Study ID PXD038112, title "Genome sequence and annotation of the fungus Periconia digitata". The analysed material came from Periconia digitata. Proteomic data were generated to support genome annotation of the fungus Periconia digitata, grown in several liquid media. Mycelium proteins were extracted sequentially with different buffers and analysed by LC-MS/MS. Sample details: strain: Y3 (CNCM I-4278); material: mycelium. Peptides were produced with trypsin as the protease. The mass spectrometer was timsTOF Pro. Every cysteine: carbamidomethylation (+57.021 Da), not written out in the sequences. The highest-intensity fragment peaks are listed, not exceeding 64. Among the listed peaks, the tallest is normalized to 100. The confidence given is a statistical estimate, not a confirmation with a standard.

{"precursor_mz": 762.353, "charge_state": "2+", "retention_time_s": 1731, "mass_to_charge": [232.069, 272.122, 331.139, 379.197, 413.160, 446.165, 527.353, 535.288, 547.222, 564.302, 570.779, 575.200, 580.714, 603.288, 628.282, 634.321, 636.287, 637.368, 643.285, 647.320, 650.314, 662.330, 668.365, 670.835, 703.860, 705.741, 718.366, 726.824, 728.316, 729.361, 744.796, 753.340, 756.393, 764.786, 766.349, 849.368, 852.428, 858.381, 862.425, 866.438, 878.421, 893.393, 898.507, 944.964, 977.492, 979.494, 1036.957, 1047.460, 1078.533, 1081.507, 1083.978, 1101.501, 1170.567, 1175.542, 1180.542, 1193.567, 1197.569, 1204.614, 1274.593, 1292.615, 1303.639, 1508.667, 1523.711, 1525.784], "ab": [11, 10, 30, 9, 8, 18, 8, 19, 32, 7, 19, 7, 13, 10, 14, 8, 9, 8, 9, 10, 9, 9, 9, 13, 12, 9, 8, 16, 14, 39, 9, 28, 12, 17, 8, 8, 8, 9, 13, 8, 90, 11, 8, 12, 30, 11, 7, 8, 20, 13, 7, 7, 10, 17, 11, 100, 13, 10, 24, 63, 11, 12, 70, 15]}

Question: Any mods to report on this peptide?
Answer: No modifications to list.

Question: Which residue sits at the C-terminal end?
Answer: Lysine [K].

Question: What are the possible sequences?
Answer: ACVDTVDIDGVMTK [99%]

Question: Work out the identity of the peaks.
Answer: 232.07: b2; 272.12: DGV internal; 331.14: b3; 379.20: y3; 446.17: b4; 535.29: y5; 547.22: b5; 628.28: b6-H2O; 650.31: y6; 726.82: y13^2; 753.34: prec-H2O^2; 878.42: y8; 977.49: y9; 1078.53: y10; 1175.54: y11-H2O; 1193.57: y11; 1274.59: y12-H2O; 1292.62: y12

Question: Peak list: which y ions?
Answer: y3, y5, y6, y8, y9, y10, y11, y12 and y13.

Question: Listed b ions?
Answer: b2, b3, b4 and b5.

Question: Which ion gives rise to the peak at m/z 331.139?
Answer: Ion: b3. m/z: 331.139. Corresponds to the first 3 residues (ACV), charge 1+.

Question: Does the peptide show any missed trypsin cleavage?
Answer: No site was missed.